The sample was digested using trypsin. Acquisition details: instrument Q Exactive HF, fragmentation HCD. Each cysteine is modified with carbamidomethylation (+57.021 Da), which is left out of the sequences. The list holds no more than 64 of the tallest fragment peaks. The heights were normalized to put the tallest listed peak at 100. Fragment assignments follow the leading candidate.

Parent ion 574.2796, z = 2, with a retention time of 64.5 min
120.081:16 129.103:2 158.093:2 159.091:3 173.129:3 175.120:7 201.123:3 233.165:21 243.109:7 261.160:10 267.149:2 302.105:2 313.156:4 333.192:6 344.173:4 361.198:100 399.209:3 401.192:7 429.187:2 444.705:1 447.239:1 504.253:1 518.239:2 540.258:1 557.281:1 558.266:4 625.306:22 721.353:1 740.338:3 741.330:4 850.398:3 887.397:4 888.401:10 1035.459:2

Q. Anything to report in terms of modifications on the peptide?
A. No.

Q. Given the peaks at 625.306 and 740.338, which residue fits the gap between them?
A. Gap of 115.032 observed, consistent with residue mass 115.027 for aspartate (D).

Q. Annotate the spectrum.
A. y1 at 175.12, y3 at 399.21, y5 at 625.31, y5^2 at 313.16, y6 at 740.34, y7 at 887.40, b2 at 261.16, y1-17 at 158.09, a2 at 233.17, imm. F at 120.08

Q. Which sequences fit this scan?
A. LFFDPESHR, 99%

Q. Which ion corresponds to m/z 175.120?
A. Ion: y1. m/z: 175.120. Corresponds to the last residue (R), charge 1+.